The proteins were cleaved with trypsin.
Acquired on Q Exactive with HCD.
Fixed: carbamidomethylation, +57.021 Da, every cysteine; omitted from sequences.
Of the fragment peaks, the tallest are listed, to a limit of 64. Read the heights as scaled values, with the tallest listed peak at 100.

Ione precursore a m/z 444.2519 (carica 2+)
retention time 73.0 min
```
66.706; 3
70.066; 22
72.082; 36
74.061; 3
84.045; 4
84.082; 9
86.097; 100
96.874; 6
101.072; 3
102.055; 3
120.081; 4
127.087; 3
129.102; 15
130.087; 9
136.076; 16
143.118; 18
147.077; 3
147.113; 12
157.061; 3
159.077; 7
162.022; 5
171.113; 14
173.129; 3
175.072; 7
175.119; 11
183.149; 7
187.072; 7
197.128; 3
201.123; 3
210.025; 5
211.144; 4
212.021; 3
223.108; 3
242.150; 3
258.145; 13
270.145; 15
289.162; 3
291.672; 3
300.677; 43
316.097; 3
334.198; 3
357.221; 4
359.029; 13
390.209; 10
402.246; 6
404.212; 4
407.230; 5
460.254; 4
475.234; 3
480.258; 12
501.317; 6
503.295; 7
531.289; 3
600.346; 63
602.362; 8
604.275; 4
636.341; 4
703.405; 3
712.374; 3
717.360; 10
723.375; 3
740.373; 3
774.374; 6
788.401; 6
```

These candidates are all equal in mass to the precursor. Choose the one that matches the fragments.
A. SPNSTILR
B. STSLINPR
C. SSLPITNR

Option C: SSLPITNR.

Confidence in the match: confident
Ion assignments: Imm-P (70.066); Imm-T (74.061); Imm-L/I (86.097); a2 (147.077); b2-H2O (157.061); SL-CO internal (173.129); b2 (175.072); y1 (175.119); LP-CO internal (183.149); SL internal (201.123); LP internal (211.144); b3-H2O (270.145); y2 (289.162); y5-H2O++ (291.672); y5++ (300.677); y6++ (357.221); y3 (390.209); y4 (503.295); y5 (600.346)